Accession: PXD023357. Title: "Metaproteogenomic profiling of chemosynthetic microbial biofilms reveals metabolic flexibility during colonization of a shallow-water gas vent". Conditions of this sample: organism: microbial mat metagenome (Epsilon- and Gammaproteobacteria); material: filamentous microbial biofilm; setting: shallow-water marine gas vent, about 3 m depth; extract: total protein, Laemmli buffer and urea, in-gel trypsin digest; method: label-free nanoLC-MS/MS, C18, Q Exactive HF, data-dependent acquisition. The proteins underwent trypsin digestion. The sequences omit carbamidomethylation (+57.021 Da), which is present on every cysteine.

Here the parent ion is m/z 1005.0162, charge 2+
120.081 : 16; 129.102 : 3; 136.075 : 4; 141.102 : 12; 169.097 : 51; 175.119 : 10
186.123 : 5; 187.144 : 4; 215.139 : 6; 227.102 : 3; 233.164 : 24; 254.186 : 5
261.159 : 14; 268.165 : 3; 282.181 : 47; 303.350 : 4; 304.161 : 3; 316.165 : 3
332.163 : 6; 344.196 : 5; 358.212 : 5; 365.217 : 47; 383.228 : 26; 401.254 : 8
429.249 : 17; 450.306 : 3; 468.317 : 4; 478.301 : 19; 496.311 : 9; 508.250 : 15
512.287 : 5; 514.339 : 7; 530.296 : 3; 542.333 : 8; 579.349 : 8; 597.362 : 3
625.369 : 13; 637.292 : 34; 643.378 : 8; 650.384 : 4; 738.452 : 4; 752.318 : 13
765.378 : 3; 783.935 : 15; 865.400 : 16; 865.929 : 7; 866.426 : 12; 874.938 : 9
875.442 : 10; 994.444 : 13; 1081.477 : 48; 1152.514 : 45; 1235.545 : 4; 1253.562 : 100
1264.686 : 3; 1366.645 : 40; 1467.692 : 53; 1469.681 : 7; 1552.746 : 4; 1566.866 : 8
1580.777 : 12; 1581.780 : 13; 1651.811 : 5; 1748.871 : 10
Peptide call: FLPALTITASEIDEGFER [confident, 99%]
Calculated monoisotopic mass: 2008.0153 Da
Precursor mass error: +1.3 ppm
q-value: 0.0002
Precursor neutral mass: 2008.018 Da
Order not shown by the fragments: F1-L2, G15-F16
Marked peaks: 120.08 immonium F | 141.10 int(PA-CO) | 169.10 int(PA) | 175.12 y1 | 187.14 int(LT-CO) | 215.14 int(LT) | 233.16 a2 | 261.16 b2 | 282.18 int(LPA) | 304.16 y2 | 358.21 b3 | 383.23 int(PALT) | 401.25 a4 | 429.25 b4 | 496.31 int(PALTI) | 508.25 y4 | 514.34 a5 | 542.33 b5 | 597.36 int(PALTIT) | 625.37 b6-H2O | 637.29 y5 | 643.38 b6 | 738.45 b7-H2O | 752.32 y6 | 865.40 y7 | 865.93 y16-H2O 2+ | 866.43 y16-NH3 2+ | 874.94 y16 2+ | 875.44 y16 2+ M+1 | 994.44 y8 | 1081.48 y9 | 1152.51 y10 | 1235.55 y11-H2O | 1253.56 y11 | 1366.65 y12 | 1467.69 y13 | 1580.78 y14 | 1581.78 y14 M+1 | 1651.81 y15 | 1748.87 y16